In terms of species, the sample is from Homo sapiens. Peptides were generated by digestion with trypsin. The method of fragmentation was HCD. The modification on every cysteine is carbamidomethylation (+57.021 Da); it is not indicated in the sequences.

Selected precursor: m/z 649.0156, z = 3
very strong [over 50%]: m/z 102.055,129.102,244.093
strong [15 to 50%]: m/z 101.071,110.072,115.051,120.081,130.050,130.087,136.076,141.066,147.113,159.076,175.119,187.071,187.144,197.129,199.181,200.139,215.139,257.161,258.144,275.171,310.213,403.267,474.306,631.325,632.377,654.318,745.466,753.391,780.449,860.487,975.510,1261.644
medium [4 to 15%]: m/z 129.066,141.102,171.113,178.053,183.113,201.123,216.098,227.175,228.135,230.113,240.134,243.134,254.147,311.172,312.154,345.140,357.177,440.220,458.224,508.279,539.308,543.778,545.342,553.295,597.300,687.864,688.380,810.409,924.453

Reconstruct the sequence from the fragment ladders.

The precursor ion (m/z 649.0156, charge 3+) has a neutral mass of 1944.025 Da.

y series from the C-terminal end, starting value H2O + H+ (19.018):
y1 147.113: +128.095 = K
y2 275.171: +128.058 = Q
y3 403.267: +128.096 = K
y4 474.306: +71.039 = A
y5 545.342: +71.036 = A
y6 632.377: +87.035 = S
y7 745.466: +113.089 = L/I
y8 860.487: +115.021 = D
y9 975.510: +115.023 = D
y 1261.644: +286.134 = residues not identified by this step
From the last y ion up to MH+: 683.39 = residues not identified by this step

Here is the b series, read from the N-terminus and starting from a proton (1.007):
b 115.051: +114.044 = a gap consistent with N, or G + G
b 244.093: +129.042 = E
b 357.177: +113.084 = L/I
b 458.224: +101.047 = T

Joining the ladders at b 458.224 and y 1261.644: 226.17 = a gap consistent with L/I + L/I

Together the steps give [114.044]ELT[226.17][286.134]DDLSAAKQK, with each open stretch written as its mass. Mass does not tell L from I, so L stands for either.

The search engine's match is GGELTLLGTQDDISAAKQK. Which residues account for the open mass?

GG weighs 114.043, for the gap of 114.044.
LL weighs 226.168, for the gap of 226.17.
GTQ weighs 286.128, for the gap of 286.134.
Whole peptide: calculated 1944.016 Da, measured 1944.025.

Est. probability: 99%
What each peak is: 101.071: imm(Q); 102.055: imm(E); 115.051: b2; 129.102: y1-H2O; 130.087: y1-NH3; 147.113: y1; 216.098: a3; 230.113: SAA internal; 244.093: b3; 257.161: y2-H2O; 258.144: y2-NH3; 275.171: y2; 345.140: TQD internal; 357.177: b4; 403.267: y3; 440.220: b5-H2O; 458.224: b5; 474.306: y4; 543.778: y10-NH3(2+); 545.342: y5; 553.295: b6-H2O; 631.325: y12(2+); 632.377: y6; 687.864: y13(2+); 745.466: y7; 860.487: y8; 975.510: y9; 1261.644: y12